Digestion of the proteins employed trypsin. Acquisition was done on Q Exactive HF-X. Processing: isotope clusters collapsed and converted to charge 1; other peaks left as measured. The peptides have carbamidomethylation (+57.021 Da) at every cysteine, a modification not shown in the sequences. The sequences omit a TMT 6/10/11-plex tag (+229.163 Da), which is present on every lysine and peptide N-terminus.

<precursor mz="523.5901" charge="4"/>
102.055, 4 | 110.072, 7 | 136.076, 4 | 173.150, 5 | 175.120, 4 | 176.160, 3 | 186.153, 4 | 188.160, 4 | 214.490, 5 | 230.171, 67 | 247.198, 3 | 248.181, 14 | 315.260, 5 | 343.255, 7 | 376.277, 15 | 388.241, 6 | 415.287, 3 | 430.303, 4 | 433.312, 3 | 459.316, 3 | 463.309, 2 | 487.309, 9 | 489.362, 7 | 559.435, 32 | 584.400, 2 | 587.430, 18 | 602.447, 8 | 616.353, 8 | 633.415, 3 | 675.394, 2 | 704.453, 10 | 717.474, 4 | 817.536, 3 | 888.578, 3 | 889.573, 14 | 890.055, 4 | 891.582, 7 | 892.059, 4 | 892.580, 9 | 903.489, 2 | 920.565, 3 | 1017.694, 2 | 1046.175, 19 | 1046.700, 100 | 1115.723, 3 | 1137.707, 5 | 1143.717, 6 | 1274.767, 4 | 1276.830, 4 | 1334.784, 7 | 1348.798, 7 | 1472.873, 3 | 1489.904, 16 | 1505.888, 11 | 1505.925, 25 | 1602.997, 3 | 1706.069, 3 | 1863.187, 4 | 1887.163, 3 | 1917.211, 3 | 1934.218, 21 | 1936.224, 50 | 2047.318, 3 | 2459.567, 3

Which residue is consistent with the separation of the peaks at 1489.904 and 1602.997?
That is a gap of 113.093, so it matches leucine or isoleucine (L/I) (residue mass 113.084).

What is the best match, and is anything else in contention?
{"KPMTTKDLLK": "secure, 99%"}

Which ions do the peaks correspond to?
230.17 (intact tag) | 376.28 (y_1) | 489.36 (y_2) | 559.44 (a_1) | 587.43 (b_1) | 602.45 (y_3) | 717.47 (y_4) | 1046.18 (prec²⁺) | 1276.83 (y_7) | 1472.87 (b_7-NH3) | 1489.90 (b_7) | 1603.00 (b_8)

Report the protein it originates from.
General transcription factor IIF subunit 1 (GTF2F1, P35269), residues 466 to 475.